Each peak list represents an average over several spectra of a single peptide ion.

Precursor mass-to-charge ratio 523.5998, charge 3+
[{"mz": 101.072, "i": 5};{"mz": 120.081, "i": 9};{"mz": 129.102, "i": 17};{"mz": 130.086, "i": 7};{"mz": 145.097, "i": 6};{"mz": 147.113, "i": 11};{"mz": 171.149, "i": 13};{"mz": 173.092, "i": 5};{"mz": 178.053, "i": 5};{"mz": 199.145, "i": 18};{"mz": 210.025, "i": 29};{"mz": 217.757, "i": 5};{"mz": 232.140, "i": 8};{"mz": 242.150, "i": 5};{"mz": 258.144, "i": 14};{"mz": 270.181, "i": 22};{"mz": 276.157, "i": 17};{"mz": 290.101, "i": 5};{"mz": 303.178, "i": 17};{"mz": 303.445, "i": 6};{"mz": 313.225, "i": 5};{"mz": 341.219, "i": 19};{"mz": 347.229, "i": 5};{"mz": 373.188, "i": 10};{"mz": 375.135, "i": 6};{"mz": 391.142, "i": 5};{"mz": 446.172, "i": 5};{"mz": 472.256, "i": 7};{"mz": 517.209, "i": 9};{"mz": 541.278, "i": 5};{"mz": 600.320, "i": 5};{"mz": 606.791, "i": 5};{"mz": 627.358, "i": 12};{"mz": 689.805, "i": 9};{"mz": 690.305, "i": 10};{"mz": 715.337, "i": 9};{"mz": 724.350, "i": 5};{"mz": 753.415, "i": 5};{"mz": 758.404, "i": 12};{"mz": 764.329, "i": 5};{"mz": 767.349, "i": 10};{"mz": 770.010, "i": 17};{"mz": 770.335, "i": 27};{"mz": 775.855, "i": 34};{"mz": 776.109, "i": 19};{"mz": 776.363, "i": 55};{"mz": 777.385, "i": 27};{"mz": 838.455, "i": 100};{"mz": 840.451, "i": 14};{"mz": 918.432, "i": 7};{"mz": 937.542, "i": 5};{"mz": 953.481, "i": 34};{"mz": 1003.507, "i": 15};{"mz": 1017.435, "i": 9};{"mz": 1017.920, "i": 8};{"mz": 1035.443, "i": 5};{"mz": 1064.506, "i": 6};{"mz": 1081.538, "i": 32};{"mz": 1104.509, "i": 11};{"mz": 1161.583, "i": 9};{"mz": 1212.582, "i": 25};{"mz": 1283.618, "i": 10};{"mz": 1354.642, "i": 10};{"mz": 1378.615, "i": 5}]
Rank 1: VVASMQDPNPQVAGR
Estimated probability: 50%
Competing matches: VVAAM[Oxidation]QDPNPQVAGR, 40%
Peak assignments (first sequence): {"101.07": "Imm-Q", "171.15": "a2", "199.15": "b2", "232.14": "y2", "258.14": "int VAS", "270.18": "b3", "303.18": "y3", "375.14": "int MQD", "541.28": "y10++", "606.79": "y11++", "627.36": "y6", "838.46": "y8", "953.48": "y9", "1064.51": "y10-NH3", "1081.54": "y10", "1212.58": "y11"}

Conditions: Species: Escherichia coli. Frag. method: HCD.